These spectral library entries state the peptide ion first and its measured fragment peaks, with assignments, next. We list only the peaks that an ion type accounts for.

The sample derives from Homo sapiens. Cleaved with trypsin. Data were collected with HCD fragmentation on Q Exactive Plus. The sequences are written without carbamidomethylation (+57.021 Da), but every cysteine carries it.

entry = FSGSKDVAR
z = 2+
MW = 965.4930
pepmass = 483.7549
# m/z|intensidade|atribuição
72.082|160|immonium V
84.081|366|immonium K-17
112.087|48|immonium R-17
120.081|999|immonium F
145.061|44|int. SG
158.092|33|y1-17
175.119|280|y1
207.112|288|a2
216.134|33|int. SK
217.098|33|b2-18
235.111|54|b2
246.156|40|y2
274.119|55|b3-18
345.223|111|y3
410.221|103|y8^2+
460.248|182|y4
474.749|44|precursor-18^2+
588.343|109|y5
675.377|51|y6
732.404|224|y7
819.423|156|y8
$$$$
Chance of being right: 0.99

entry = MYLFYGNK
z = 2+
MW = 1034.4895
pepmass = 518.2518
# m/z|intensidade|atribuição
84.081|230|immonium K-17
86.097|999|immonium L/I
87.056|66|immonium N
104.053|414|immonium M
120.081|350|immonium F
129.102|290|y1-18
130.086|82|y1-17
136.075|345|immonium Y
147.113|125|y1
249.158|30|int. YL-28
261.156|79|y2
267.116|536|a2
277.154|30|int. YL
295.110|130|b2
318.178|129|y3
481.240|97|y4
628.310|104|y5
741.394|180|y6
$$$$
Chance of being right: 0.95

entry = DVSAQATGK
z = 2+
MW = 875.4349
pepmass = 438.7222
# m/z|intensidade|atribuição
72.081|431|immonium V
74.061|19|immonium T
84.045|20|immonium Q-17
84.081|123|immonium K-17
88.040|37|a1
101.071|49|immonium Q
101.108|11|immonium K
129.102|105|y1-18
130.086|19|y1-17
131.081|23|int. SA-28
147.113|38|y1
159.077|36|int. SA
187.108|999|a2
200.103|15|int. AQ
204.134|40|y2
215.103|169|b2
284.124|32|b3-18
287.135|30|int. SAQ
302.135|16|b3
305.182|70|y3
358.172|27|int. SAQA
376.218|63|y4
486.266|13|y5-18
487.253|36|y5-17
504.278|49|y5
575.315|55|y6
644.335|20|y7-18
645.326|12|y7-17
662.347|378|y7
$$$$
Chance of being right: 0.90

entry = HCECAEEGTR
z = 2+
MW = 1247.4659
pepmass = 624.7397
# m/z|intensidade|atribuição
110.072|999|immonium H
175.119|56|y1
298.098|228|b2
333.185|49|y3
462.229|46|y4
951.383|222|y8
1111.417|244|y9
$$$$
Chance of being right: 0.99

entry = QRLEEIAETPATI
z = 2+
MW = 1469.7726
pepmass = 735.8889
# m/z|intensidade|atribuição
102.055|292|immonium E
132.102|159|y1
215.138|420|y2-18
233.149|999|y2
252.134|280|int. TPA-18
270.144|899|int. TPA
383.229|500|y4-18
401.238|889|y4
502.288|220|y5
656.343|183|b5
702.376|274|y7
769.413|279|b6
840.454|257|b7
969.491|575|b8
1042.550|290|a9
1052.532|349|b9-18
1070.545|934|b9
1210.635|99|a11
1238.640|227|b11
$$$$
Chance of being right: 0.90